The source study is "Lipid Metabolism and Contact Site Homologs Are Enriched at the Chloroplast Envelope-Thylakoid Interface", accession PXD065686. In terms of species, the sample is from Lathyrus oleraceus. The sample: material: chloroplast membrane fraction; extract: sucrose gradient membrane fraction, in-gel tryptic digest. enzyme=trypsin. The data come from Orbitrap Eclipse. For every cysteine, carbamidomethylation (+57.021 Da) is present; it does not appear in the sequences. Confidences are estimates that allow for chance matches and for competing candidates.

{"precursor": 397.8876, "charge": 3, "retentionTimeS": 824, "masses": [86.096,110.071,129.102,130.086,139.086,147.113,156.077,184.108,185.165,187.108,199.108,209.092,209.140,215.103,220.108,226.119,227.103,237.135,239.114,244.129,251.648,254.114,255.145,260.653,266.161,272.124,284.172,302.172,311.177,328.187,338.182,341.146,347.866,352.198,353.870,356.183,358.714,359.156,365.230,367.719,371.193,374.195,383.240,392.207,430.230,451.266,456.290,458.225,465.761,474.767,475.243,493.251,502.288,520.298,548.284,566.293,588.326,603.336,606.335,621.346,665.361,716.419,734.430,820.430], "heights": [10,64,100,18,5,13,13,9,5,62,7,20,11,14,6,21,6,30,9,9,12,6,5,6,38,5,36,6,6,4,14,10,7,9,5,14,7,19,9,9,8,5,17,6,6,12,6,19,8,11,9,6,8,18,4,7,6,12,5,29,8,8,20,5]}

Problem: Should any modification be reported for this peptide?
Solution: No, none to report.

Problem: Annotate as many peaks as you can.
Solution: 129.102: y1-H2O+, 110.071: imm. H, 187.108: int. DV-CO, 266.161: y2-H2O+, 284.172: y2+, 237.135: int. HV, 621.346: y5+, 226.119: b2-H2O+, 734.430: y6+, 359.156: b3+, 458.225: b4+, 520.298: y4+, 130.086: y1-NH3+, 383.240: y3+, 215.103: int. DV, 338.182: int. THV, 147.113: y1+, 603.336: y5-H2O+, 451.266: int. VLTH, 474.767: y8++, 209.140: int. HV-CO, 341.146: b3-H2O+, 86.096: imm. L/I, 367.719: y6++, 239.114: int. TH, 244.129: b2+, 365.230: y3-H2O+, 352.198: int. LTH, 475.243: int. THVH, 465.761: y8-H2O++, 716.419: y6-H2O+, 502.288: y4-H2O+, 358.714: y6-H2O++, 430.230: a4+, 227.103: b2-NH3+, 260.653: y4++, 302.172: y5-H2O++, 311.177: y5++, 374.195: int. HVH, 328.187: int. DVL

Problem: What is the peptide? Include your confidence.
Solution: DKDVLTHVHK
Reliability: secure
Competing matches: none in contention